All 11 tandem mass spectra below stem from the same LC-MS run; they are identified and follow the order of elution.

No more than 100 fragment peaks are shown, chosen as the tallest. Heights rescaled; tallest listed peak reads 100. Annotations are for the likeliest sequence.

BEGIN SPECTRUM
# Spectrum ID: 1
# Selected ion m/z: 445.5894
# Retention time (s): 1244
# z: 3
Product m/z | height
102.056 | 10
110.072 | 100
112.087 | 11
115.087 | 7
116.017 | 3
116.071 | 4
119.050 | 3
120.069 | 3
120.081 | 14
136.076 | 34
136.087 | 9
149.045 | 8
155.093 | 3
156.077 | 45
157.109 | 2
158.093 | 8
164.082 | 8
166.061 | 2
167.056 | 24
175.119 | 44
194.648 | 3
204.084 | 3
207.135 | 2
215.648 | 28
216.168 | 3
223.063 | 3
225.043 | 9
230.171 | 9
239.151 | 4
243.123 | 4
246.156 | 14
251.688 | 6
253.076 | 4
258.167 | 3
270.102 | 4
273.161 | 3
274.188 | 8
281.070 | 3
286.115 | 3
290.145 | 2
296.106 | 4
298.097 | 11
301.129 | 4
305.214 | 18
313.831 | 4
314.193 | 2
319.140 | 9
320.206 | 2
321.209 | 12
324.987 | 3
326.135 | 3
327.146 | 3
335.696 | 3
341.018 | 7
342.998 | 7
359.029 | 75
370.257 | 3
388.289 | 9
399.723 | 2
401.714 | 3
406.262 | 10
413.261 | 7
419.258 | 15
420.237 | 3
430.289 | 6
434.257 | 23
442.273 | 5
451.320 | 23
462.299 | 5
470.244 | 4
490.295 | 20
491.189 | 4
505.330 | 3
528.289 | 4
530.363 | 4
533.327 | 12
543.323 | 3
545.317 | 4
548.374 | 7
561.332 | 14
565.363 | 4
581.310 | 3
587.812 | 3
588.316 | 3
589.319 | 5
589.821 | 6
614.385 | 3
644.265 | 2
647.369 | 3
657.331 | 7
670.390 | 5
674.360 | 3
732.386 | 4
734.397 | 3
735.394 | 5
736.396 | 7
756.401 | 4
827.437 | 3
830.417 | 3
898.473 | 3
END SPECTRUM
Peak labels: 175.12 -> y1; 430.29 -> y3; 215.65 -> y3^2+; 545.32 -> y4; 273.16 -> y4^2+; 674.36 -> y5; 419.26 -> b1; 490.30 -> b2; 561.33 -> b3; 157.11 -> y1-H2O; 158.09 -> y1-NH3; 314.19 -> y2-NH3; 413.26 -> y3-NH3; 207.14 -> y3-NH3^2+; 528.29 -> y4-NH3; 657.33 -> y5-NH3; 756.40 -> y6-NH3; 827.44 -> y7-NH3; 898.47 -> y8-NH3; 543.32 -> b3-H2O; 462.30 -> a2; 102.06 -> imm. E; 112.09 -> imm. R-NH3; 305.21 -> cleaved tag
Best match: [TMTpro]-NAAVEDVRR at M+1
Posterior probability: 0.99
Close rivals: none close
Calculated monoisotopic mass: 1332.7435 Da; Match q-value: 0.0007

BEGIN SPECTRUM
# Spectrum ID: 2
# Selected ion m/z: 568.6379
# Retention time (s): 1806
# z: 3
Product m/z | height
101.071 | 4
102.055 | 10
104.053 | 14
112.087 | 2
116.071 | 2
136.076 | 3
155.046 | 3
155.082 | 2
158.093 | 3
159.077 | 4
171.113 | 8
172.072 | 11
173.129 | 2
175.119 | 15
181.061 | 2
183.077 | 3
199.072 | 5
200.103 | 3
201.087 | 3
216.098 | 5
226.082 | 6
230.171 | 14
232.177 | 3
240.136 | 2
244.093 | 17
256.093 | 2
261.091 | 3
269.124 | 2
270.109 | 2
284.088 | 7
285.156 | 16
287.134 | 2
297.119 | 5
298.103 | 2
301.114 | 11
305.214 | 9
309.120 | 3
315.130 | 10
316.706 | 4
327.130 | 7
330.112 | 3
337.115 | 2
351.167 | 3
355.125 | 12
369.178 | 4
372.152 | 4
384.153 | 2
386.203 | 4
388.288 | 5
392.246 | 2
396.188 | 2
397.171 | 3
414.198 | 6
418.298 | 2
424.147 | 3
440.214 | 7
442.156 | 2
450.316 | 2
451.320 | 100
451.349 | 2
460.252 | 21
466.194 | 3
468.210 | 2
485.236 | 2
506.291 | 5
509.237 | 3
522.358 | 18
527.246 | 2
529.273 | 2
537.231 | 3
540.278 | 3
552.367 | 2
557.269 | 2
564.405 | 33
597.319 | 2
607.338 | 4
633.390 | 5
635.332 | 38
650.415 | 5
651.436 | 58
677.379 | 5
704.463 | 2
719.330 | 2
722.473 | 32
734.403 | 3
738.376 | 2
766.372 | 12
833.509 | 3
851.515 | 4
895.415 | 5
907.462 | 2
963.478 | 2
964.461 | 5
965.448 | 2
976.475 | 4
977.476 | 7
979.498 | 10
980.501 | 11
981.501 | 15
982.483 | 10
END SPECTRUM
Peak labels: 451.32 -> y1; 522.36 -> y2; 650.42 -> y3; 392.25 -> b1; 506.29 -> b3; 635.33 -> b4; 766.37 -> b5; 895.42 -> b6; 633.39 -> y3-NH3; 607.34 -> a4; 738.38 -> a5; 226.08 -> internal-GGE-H2O; 244.09 -> internal-GGE; 269.12 -> internal-SAQ-H2O; 287.13 -> internal-SAQ; 101.07 -> imm. Q; 102.06 -> imm. E; 104.05 -> imm. M; 305.21 -> cleaved tag
Best match: [TMTpro]-SGGEMESAQAK[TMTpro] at M+1
Posterior probability: 0.99
Close rivals: none close
Calculated monoisotopic mass: 1701.8853 Da; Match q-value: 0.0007

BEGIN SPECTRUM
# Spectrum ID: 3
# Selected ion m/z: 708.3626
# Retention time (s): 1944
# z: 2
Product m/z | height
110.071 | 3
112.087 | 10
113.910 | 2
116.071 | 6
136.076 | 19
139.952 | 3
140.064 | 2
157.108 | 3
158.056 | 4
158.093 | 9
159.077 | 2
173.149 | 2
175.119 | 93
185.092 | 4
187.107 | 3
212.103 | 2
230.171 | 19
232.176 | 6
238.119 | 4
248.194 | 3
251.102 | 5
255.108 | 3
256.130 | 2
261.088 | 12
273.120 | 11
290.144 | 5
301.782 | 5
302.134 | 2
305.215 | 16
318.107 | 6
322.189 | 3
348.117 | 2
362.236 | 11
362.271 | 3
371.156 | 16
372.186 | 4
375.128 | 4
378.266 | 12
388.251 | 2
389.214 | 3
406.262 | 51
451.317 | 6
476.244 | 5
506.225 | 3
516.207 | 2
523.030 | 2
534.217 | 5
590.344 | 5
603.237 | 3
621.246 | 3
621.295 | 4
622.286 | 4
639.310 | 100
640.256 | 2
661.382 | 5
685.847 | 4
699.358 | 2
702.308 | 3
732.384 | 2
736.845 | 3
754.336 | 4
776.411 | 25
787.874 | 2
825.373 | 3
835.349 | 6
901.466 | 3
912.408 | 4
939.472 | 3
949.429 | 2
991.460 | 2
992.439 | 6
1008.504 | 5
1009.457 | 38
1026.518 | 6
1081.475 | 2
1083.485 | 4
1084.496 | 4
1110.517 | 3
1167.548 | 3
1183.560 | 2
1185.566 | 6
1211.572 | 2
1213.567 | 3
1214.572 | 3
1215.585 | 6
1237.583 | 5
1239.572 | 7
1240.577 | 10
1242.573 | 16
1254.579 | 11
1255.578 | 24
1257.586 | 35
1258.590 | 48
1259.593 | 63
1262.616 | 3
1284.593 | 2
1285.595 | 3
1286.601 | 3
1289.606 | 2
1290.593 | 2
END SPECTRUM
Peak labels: 175.12 -> y1; 290.14 -> y2; 389.21 -> y3; 476.24 -> y4; 639.31 -> y5; 754.34 -> y6; 825.37 -> y7; 912.41 -> y8; 1009.46 -> y9; 406.26 -> b1; 590.34 -> b3; 661.38 -> b4; 776.41 -> b5; 939.47 -> b6; 157.11 -> y1-H2O; 158.09 -> y1-NH3; 273.12 -> y2-NH3; 372.19 -> y3-NH3; 621.30 -> y5-H2O; 622.29 -> y5-NH3; 992.44 -> y9-NH3; 1008.50 -> b7-H2O; 378.27 -> a1; 159.08 -> internal-SA; 185.09 -> internal-PS; 187.11 -> internal-SV; 238.12 -> internal-PSA-H2O; 251.10 -> internal-YS; 256.13 -> internal-PSA; 302.13 -> internal-SVD; 371.16 -> internal-PSAD; 534.22 -> internal-PSADY; 112.09 -> imm. R-NH3; 136.08 -> imm. Y; 305.22 -> cleaved tag
Best match: [TMTpro]-TPSADYSVDR at M+1
Posterior probability: 0.99
Close rivals: none close
Calculated monoisotopic mass: 1413.7061 Da; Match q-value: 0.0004

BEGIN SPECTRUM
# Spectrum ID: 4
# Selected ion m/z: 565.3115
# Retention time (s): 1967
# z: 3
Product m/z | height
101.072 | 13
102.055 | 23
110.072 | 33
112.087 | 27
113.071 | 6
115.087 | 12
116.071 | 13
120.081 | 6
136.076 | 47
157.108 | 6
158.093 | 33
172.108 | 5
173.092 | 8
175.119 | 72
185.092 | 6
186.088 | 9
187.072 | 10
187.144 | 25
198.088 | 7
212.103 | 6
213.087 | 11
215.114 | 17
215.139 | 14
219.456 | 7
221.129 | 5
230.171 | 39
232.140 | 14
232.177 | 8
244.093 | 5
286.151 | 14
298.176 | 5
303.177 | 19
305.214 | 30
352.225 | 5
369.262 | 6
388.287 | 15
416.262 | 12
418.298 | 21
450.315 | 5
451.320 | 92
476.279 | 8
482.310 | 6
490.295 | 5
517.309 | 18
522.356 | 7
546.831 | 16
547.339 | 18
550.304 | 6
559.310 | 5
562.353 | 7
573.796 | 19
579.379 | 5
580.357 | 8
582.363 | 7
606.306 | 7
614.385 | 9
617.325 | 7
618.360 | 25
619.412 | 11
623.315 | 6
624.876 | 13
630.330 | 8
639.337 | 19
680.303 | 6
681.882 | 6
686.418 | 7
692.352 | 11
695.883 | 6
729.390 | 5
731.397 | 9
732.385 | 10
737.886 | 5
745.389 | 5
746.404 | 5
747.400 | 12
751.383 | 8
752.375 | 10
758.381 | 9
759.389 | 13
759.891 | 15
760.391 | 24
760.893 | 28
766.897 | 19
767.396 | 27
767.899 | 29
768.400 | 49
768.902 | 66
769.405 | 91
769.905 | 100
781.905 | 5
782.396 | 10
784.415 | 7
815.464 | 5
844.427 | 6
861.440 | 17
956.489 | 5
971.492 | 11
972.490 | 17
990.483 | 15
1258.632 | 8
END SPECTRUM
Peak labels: 175.12 -> y1; 232.14 -> y2; 303.18 -> y3; 416.26 -> y4; 517.31 -> y5; 618.36 -> y6; 747.40 -> y7; 861.44 -> y8; 990.48 -> y9; 573.80 -> y10^2+; 418.30 -> b1; 547.34 -> b2; 352.23 -> b3^2+; 639.34 -> b8^2+; 695.88 -> b9^2+; 731.40 -> b10^2+; 157.11 -> y1-H2O; 158.09 -> y1-NH3; 215.11 -> y2-NH3; 286.15 -> y3-NH3; 729.39 -> y7-H2O; 686.42 -> b3-NH3; 815.46 -> b4-NH3; 630.33 -> b8-H2O^2+; 102.06 -> imm. E; 112.09 -> imm. R-NH3; 305.21 -> cleaved tag
Best match: [TMTpro]-LERENETTLAGR at M+1
Posterior probability: 0.99
Close rivals: none close
Calculated monoisotopic mass: 1691.9127 Da; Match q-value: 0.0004

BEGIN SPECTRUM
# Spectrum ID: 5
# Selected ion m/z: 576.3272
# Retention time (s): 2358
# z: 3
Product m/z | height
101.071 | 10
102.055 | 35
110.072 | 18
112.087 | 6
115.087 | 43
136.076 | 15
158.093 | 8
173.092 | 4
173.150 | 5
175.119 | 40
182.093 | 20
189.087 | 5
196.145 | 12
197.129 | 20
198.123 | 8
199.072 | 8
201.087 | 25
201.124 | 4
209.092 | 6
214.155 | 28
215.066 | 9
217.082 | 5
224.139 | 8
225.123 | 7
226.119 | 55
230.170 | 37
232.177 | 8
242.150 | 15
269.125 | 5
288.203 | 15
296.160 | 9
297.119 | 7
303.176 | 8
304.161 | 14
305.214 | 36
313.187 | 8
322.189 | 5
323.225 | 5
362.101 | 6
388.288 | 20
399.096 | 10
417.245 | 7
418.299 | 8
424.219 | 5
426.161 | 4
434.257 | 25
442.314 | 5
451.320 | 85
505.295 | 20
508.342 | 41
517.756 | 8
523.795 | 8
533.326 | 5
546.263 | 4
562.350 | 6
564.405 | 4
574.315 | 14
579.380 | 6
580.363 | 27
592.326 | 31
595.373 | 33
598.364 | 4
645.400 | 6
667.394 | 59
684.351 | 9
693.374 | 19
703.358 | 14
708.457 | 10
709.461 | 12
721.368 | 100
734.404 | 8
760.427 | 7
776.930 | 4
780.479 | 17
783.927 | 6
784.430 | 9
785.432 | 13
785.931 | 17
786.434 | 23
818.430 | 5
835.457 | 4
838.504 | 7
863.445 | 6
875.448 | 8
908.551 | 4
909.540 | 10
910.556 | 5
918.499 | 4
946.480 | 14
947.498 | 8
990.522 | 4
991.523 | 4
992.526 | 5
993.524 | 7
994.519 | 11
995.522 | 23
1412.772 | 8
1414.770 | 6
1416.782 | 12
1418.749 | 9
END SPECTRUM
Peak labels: 451.32 -> y1; 580.36 -> y2; 667.39 -> y3; 780.48 -> y4; 434.26 -> b1; 505.30 -> b2; 592.33 -> b3; 721.37 -> b4; 946.48 -> b6; 562.35 -> y2-H2O; 574.32 -> b3-H2O; 703.36 -> b4-H2O; 693.37 -> a4; 101.07 -> imm. Q; 102.06 -> imm. E; 305.21 -> cleaved tag
Best match: [TMTpro]-EASEPQISEK[TMTpro] at M+1
Posterior probability: 0.90
Close rivals: none close
Calculated monoisotopic mass: 1724.9442 Da; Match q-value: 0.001

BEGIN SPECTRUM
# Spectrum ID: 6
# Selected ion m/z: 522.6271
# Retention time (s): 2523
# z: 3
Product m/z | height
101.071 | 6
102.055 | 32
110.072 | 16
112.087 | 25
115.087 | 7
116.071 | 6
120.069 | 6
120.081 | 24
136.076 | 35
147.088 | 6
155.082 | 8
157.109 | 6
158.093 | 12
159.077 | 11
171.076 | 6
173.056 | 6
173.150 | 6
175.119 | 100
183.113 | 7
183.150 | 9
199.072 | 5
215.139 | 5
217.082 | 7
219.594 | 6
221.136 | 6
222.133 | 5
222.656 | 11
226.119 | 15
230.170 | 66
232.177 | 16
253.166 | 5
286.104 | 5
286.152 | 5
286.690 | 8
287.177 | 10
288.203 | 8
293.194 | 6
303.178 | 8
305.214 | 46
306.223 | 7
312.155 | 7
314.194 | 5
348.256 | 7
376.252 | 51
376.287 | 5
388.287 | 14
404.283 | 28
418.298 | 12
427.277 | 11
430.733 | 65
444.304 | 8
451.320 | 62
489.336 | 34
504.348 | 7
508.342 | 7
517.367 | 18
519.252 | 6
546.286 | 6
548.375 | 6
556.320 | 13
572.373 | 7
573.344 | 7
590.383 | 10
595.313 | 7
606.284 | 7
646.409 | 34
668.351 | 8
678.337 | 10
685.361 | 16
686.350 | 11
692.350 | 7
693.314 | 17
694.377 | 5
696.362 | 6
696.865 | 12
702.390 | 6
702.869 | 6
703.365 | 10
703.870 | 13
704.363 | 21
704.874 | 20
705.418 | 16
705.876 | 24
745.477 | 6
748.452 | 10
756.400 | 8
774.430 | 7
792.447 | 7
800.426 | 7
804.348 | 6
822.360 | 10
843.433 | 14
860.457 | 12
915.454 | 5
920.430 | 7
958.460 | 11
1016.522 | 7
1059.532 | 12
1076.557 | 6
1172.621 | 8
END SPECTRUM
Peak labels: 175.12 -> y1; 444.30 -> y3; 222.66 -> y3^2+; 573.34 -> y4; 287.18 -> y4^2+; 702.39 -> y5; 860.46 -> y7; 430.73 -> y7^2+; 595.31 -> y10^2+; 376.25 -> b1; 489.34 -> b2; 590.38 -> b3; 792.45 -> b5; 157.11 -> y1-H2O; 158.09 -> y1-NH3; 314.19 -> y2-NH3; 427.28 -> y3-NH3; 556.32 -> y4-NH3; 685.36 -> y5-NH3; 756.40 -> y6-NH3; 843.43 -> y7-NH3; 958.46 -> y8-NH3; 572.37 -> b3-H2O; 774.43 -> b5-H2O; 348.26 -> a1; 102.06 -> imm. E; 112.09 -> imm. R-NH3; 305.21 -> cleaved tag
Best match: [TMTpro]-ALTDSAEELRR at M+1
Posterior probability: 0.99
Close rivals: none close
Calculated monoisotopic mass: 1563.8541 Da; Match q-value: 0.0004

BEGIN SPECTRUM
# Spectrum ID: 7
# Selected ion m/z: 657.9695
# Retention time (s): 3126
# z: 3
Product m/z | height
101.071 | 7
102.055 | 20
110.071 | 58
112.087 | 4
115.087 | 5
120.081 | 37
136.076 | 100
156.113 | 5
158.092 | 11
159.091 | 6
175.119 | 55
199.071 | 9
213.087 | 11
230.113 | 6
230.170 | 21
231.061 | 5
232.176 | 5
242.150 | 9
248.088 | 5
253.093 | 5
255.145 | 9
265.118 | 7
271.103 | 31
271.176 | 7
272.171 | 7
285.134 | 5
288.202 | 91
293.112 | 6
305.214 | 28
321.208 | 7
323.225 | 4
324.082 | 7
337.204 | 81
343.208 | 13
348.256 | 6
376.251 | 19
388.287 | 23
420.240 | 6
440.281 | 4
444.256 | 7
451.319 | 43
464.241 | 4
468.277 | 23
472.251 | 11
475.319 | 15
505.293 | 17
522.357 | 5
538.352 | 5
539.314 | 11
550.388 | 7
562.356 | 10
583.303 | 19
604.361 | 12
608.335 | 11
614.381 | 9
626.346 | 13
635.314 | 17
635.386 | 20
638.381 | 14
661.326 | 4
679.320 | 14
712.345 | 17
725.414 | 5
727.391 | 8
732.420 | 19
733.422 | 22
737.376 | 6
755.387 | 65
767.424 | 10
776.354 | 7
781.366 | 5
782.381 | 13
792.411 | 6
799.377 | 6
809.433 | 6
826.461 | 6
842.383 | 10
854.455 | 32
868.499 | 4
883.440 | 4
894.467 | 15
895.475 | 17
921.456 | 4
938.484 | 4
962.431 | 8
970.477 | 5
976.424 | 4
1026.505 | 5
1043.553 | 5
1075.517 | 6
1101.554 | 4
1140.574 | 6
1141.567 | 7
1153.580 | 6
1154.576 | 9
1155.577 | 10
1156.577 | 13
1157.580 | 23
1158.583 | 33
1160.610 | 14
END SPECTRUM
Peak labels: 175.12 -> y1; 272.17 -> y2; 343.21 -> y3; 472.25 -> y4; 635.31 -> y5; 782.38 -> y6; 468.28 -> b1; 583.30 -> b2; 712.35 -> b3; 799.38 -> b4; 158.09 -> y1-NH3; 255.15 -> y2-NH3; 781.37 -> b4-H2O; 440.28 -> a1; 102.06 -> imm. E; 112.09 -> imm. R-NH3; 120.08 -> imm. F; 136.08 -> imm. Y; 305.21 -> cleaved tag
Best match: [TMTpro]-YDESSDSTFYEAPR at M+1
Posterior probability: 0.99
Close rivals: none close
Calculated monoisotopic mass: 1969.8866 Da; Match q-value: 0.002

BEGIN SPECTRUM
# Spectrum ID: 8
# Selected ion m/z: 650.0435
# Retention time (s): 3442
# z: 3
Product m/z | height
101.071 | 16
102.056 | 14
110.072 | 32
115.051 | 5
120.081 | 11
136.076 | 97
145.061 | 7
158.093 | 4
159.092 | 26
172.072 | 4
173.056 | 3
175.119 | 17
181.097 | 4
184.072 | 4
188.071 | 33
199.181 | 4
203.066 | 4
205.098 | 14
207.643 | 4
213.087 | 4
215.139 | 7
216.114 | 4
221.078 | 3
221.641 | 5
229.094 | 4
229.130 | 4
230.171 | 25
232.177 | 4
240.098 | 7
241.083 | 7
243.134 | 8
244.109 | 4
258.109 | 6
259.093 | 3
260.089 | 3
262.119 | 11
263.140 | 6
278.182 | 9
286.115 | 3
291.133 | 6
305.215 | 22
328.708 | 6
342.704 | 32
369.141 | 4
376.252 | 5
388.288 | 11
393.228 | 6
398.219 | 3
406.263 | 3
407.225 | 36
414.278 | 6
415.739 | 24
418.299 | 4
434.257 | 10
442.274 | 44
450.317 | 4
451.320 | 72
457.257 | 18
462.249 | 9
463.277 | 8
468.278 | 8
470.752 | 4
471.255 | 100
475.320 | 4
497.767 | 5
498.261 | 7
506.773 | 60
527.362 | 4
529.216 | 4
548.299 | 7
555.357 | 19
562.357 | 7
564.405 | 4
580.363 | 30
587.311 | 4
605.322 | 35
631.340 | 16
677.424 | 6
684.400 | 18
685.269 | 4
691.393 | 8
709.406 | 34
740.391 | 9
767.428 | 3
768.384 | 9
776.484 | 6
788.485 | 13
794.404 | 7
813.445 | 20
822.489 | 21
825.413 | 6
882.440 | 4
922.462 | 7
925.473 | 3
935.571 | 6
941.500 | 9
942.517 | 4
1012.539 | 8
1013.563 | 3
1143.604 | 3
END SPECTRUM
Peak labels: 451.32 -> y1; 580.36 -> y2; 709.41 -> y3; 822.49 -> y4; 935.57 -> y5; 442.27 -> b1; 221.64 -> b1^2+; 555.36 -> b2; 278.18 -> b2^2+; 684.40 -> b3; 342.70 -> b3^2+; 813.45 -> b4; 407.23 -> b4^2+; 941.50 -> b5; 471.26 -> b5^2+; 1012.54 -> b6; 506.77 -> b6^2+; 562.36 -> y2-H2O; 691.39 -> y3-H2O; 398.22 -> b4-H2O^2+; 462.25 -> b5-H2O^2+; 497.77 -> b6-H2O^2+; 498.26 -> b6-NH3^2+; 740.39 -> b10-NH3^2+; 414.28 -> a1; 527.36 -> a2; 215.14 -> internal-LE-CO; 240.10 -> internal-EQ-H2O; 241.08 -> internal-EE-H2O; 243.13 -> internal-LE; 258.11 -> internal-EQ; 259.09 -> internal-EE; 101.07 -> imm. Q; 102.06 -> imm. E; 110.07 -> imm. H; 305.22 -> cleaved tag
Best match: [TMTpro]-HLEEQALLEEK[TMTpro] at M+1
Posterior probability: 0.99
Close rivals: none close
Calculated monoisotopic mass: 1946.0970 Da; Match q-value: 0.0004

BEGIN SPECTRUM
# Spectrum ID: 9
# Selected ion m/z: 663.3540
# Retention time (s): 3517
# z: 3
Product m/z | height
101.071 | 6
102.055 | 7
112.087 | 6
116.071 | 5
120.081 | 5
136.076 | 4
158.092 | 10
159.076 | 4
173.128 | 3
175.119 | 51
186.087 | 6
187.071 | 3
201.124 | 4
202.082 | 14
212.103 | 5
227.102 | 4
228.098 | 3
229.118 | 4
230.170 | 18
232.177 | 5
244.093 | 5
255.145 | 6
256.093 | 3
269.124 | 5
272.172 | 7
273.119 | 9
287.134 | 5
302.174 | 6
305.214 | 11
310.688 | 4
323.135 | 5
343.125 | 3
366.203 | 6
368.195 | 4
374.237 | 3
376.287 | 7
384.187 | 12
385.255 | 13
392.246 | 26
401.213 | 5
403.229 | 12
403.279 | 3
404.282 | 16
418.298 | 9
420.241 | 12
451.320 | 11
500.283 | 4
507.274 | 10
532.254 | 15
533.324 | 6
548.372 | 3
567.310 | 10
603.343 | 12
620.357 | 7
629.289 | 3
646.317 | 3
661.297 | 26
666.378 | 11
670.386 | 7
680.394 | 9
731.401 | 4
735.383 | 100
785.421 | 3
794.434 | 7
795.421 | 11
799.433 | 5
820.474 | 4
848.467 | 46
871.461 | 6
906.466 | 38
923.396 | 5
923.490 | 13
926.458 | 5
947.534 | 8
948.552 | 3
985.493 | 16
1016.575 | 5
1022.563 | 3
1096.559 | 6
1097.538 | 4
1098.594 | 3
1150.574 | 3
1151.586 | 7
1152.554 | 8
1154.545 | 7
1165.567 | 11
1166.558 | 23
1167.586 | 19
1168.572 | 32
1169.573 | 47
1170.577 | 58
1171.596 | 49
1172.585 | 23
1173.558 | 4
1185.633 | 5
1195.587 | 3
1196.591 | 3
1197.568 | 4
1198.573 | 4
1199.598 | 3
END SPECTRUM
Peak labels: 175.12 -> y1; 272.17 -> y2; 385.26 -> y3; 500.28 -> y4; 670.39 -> y6; 799.43 -> y7; 985.49 -> y9; 392.25 -> b1; 603.34 -> b3; 731.40 -> b4; 158.09 -> y1-NH3; 255.15 -> y2-NH3; 871.46 -> b6-H2O; 1171.60 -> b9-NH3; 269.12 -> internal-QAS-H2O; 287.13 -> internal-QAS; 101.07 -> imm. Q; 102.06 -> imm. E; 112.09 -> imm. R-NH3; 305.21 -> cleaved tag
Best match: [TMTpro]-SPNQASLGEEGIDLPR at M+1
Posterior probability: 0.99
Close rivals: none close
Calculated monoisotopic mass: 1986.0343 Da; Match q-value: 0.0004

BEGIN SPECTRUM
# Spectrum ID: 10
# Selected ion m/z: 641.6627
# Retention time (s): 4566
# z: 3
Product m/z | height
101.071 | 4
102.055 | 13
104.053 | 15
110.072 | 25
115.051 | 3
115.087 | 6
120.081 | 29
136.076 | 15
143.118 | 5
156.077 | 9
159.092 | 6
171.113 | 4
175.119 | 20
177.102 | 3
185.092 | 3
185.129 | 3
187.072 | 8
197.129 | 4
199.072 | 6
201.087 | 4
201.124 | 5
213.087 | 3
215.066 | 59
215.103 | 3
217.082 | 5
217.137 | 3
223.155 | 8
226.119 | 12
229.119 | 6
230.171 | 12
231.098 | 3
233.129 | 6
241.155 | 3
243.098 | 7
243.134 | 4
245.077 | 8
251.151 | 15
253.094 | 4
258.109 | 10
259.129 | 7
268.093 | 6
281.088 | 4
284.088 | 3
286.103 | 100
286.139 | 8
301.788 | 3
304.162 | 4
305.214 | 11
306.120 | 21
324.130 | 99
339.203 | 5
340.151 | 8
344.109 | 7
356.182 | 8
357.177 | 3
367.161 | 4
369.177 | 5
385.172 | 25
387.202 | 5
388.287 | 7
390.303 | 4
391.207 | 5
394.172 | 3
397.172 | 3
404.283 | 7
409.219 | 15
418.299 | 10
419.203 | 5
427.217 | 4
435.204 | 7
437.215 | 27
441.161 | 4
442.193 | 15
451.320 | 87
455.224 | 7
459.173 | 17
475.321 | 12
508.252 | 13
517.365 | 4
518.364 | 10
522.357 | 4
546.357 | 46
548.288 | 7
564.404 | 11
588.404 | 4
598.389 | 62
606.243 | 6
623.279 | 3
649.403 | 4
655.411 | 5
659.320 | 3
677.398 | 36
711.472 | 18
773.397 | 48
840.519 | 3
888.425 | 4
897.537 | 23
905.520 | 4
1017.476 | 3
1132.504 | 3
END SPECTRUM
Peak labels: 175.12 -> y1; 304.16 -> y2; 435.20 -> y3; 548.29 -> y4; 773.40 -> y6; 387.20 -> y6^2+; 888.43 -> y7; 1017.48 -> y8; 1132.50 -> y9; 418.30 -> b1; 475.32 -> b2; 546.36 -> b3; 677.40 -> b4; 659.32 -> y5-NH3; 390.30 -> a1; 518.36 -> a3; 649.40 -> a4; 101.07 -> imm. Q; 102.06 -> imm. E; 104.05 -> imm. M; 305.21 -> cleaved tag
Best match: [TMTpro]-LGAMLDEDPQLMER at M+1
Posterior probability: 0.99
Close rivals: none close
Calculated monoisotopic mass: 1920.9610 Da; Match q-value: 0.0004

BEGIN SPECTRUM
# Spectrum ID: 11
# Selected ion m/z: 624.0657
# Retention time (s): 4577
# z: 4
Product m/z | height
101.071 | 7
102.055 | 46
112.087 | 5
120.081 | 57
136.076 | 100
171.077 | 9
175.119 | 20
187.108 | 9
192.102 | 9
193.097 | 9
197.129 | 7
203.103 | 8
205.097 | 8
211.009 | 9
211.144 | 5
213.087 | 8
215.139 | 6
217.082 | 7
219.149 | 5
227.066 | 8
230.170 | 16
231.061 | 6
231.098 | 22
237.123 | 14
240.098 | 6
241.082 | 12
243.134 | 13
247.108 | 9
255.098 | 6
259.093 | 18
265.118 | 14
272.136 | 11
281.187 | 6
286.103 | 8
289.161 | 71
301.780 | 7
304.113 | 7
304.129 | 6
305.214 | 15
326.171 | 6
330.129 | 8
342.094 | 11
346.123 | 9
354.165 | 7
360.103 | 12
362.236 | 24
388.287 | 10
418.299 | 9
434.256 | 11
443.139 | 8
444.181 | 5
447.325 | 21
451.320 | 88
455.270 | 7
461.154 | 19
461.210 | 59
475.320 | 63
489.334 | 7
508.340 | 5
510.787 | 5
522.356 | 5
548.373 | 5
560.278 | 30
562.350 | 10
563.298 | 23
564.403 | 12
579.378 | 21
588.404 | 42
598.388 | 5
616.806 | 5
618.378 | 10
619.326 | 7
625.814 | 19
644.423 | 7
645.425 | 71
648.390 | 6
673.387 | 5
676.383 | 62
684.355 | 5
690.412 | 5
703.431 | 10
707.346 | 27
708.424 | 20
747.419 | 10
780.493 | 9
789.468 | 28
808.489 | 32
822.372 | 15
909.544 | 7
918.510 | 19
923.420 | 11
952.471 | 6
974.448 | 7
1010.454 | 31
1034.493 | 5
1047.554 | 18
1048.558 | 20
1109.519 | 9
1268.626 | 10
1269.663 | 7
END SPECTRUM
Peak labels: 175.12 -> y1; 923.42 -> y8; 1010.45 -> y9; 1109.52 -> y10; 362.24 -> b1; 475.32 -> b2; 588.40 -> b3; 645.43 -> b4; 808.49 -> b5; 909.54 -> b6; 447.33 -> a2; 780.49 -> a5; 102.06 -> imm. E; 112.09 -> imm. R-NH3; 120.08 -> imm. F; 136.08 -> imm. Y; 305.21 -> cleaved tag
Best match: [TMTpro]-GILGYTEEDVVSNDFLGDSR at M+3
Posterior probability: 0.99
Close rivals: none close
Calculated monoisotopic mass: 2489.2247 Da

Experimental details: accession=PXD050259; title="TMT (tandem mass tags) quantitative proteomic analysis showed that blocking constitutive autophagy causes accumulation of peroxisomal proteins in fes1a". Sample species: Arabidopsis thaliana. The study asks how autophagy contributes to acquired thermotolerance in Arabidopsis lacking the HSP70 co-chaperone FES1a. atg7 and atg7 fes1a seedlings were heat-acclimated, exposed to lethal heat stress and allowed to recover for 24 h, with unstressed seedlings as controls, in three biological replicates. Proteomes were compared by TMT quantitative proteomics. Sample conditions: material: seedlings; medium: MS solid medium. Enzyme: trypsin. Fragmentation: HCD; instrument: Q Exactive HF.